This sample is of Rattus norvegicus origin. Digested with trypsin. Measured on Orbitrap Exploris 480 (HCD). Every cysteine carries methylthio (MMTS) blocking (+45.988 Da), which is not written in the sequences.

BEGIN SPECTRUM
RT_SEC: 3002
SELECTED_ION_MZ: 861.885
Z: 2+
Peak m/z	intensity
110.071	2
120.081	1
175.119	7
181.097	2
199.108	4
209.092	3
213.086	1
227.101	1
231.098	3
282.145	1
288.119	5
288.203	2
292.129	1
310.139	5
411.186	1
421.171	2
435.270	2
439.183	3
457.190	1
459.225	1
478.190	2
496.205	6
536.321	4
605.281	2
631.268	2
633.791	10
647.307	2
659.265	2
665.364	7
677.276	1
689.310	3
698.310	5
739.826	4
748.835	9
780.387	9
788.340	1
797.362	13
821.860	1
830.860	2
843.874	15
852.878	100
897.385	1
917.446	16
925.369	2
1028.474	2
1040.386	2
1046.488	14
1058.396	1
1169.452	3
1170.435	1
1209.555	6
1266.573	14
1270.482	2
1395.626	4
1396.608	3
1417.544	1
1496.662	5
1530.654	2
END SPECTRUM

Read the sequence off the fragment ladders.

Precursor (2+) at m/z 861.885: neutral mass 1721.755 Da.

Stepping through the y ions from the C-terminus, beginning from water plus a proton (19.018):
y1 175.119: +156.101 = R
y2 288.203: +113.084 = L/I
y3 435.270: +147.067 = F
y4 536.321: +101.051 = T
y5 665.364: +129.043 = E
y6 780.387: +115.023 = D
y7 917.446: +137.059 = H
y8 1046.488: +129.042 = E
y9 1209.555: +163.067 = Y
y10 1266.573: +57.018 = G
y11 1395.626: +129.053 = E
y12 1496.662: +101.036 = T
From the end of the y ladder to the whole peptide (MH+): 226.10 = possibly E + P

b series from the N-terminal end, starting value H+ (1.007):
b2 227.101: +226.094 = possibly E + P
b4 457.190: +230.089 = possibly E + T, or M + V
b6 677.276: +220.086 = possibly G + Y
b 1058.396: +381.120 = a gap, left open

Combined: [226.094 Da]TEGYEHDETFLR. These steps give only the mass of each gap. Mass does not tell L from I, so L stands for either.

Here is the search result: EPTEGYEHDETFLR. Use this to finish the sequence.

The gap of 226.094 is EP, calculated 226.095.
The peptide's calculated mass is 1721.753 Da.

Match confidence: 0.99
Interpreted peaks:
imm(H) 110.071
imm(F) 120.081
y1 175.119
a2 199.108
b2-H2O 209.092
internal TE-H2O 213.086
b2 227.101
internal TE 231.098
internal TEG 288.119
y2 288.203
b3-H2O 310.139
y3 435.270
b4-H2O 439.183
b4 457.190
y7 2+ 459.225
b5-H2O 496.205
y4 536.321
y9 2+ 605.281
y10 2+ 633.791
b6-H2O 659.265
y5 665.364
b6 677.276
y11-H2O 2+ 689.310
y11 2+ 698.310
y12-H2O 2+ 739.826
y12 2+ 748.835
y6 780.387
y13 2+ 797.362
prec-H2O 2+ 852.878
y7 917.446
b8-H2O 925.369
y8-H2O 1028.474
b9-H2O 1040.386
y8 1046.488
b9 1058.396
y9 1209.555
y10 1266.573
b11-H2O 1270.482
y11 1395.626
b12-H2O 1417.544
y12 1496.662